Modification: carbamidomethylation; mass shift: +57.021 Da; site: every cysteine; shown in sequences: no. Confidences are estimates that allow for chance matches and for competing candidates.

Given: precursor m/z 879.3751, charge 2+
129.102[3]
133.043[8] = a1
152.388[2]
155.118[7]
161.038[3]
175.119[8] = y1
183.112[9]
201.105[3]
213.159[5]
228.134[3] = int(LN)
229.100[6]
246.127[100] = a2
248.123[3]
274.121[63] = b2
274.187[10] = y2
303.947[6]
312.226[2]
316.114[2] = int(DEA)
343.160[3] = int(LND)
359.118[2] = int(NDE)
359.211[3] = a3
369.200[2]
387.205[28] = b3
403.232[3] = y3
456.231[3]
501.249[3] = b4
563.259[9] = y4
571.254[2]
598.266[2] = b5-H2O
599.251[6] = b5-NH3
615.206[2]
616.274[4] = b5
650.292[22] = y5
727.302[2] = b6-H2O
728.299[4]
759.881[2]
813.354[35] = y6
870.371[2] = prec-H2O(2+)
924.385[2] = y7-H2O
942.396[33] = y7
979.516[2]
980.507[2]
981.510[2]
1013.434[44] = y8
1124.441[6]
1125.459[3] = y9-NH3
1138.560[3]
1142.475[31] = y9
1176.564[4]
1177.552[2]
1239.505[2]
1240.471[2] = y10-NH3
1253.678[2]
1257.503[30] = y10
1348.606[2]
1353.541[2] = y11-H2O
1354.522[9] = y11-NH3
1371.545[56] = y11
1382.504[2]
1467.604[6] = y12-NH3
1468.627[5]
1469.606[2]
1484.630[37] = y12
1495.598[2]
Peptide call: CLLNDEAEYSCEVR, confident
Mods: only the fixed ones
Error: -2.3 ppm
Bonds covered: 12 of 13
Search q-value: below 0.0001
Protein match: Titin (Ttn, A2ASS6)
Species: Mus musculus
Residues whose order the peaks leave open: C1-L2

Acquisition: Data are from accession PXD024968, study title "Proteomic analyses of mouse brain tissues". Sample species: Mus musculus. Enzyme used for proteolysis: trypsin. The fragmentation method was HCD, and the measurements were made on Q Exactive HF.